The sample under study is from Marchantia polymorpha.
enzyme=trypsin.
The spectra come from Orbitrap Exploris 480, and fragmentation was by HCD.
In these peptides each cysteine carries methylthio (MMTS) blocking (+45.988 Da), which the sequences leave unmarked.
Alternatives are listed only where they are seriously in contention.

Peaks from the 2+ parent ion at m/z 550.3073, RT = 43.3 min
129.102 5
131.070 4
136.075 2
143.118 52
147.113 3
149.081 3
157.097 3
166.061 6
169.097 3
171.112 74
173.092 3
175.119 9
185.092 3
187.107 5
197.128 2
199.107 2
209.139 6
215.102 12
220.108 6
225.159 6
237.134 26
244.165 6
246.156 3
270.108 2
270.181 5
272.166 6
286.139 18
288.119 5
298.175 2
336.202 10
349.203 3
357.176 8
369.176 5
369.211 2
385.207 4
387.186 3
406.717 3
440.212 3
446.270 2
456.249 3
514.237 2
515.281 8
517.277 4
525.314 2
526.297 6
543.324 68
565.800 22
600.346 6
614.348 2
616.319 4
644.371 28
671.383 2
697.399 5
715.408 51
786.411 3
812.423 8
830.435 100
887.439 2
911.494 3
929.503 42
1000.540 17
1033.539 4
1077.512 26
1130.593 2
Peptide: VAVDATPTVAR
Probability correct: 0.99
Not ruled out: none found
Modifications: none | Elemental formula: C47H82N14O16 | Precursor error: -3.0 ppm | Matched intensity: 74% | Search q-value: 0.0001 | Observed mass: 1098.600 Da
Peaks accounted for:
129.102 5 n/a
131.070 4 n/a
136.075 2 n/a
143.118 52 a2
147.113 3 n/a
149.081 3 n/a
157.097 3 n/a
166.061 6 n/a
169.097 3 n/a
171.112 74 b2
173.092 3 int. AT
175.119 9 y1
185.092 3 n/a
187.107 5 int. VD-CO
197.128 2 n/a
199.107 2 int. TP
209.139 6 n/a
215.102 12 int. VD
220.108 6 n/a
225.159 6 n/a
237.134 26 n/a
244.165 6 n/a
246.156 3 y2
270.108 2 int. DAT-H2O
270.181 5 b3
272.166 6 y5++
286.139 18 int. AVD
288.119 5 int. DAT
298.175 2 int. PTV
336.202 10 n/a
349.203 3 y7-H2O++
357.176 8 int. AVDA
369.176 5 n/a
369.211 2 int. PTVA
385.207 4 b4
387.186 3 int. VDAT
406.717 3 y8-H2O++
440.212 3 n/a
446.270 2 y4
456.249 3 b5
514.237 2 n/a
515.281 8 n/a
517.277 4 n/a
525.314 2 y5-H2O
526.297 6 y5-NH3
543.324 68 y5
565.800 22 n/a
600.346 6 n/a
614.348 2 n/a
616.319 4 n/a
644.371 28 y6
671.383 2 n/a
697.399 5 y7-H2O
715.408 51 y7
786.411 3 n/a
812.423 8 y8-H2O
830.435 100 y8
887.439 2 n/a
911.494 3 y9-H2O
929.503 42 y9
1000.540 17 y10
1033.539 4 n/a
1077.512 26 n/a
1130.593 2 n/a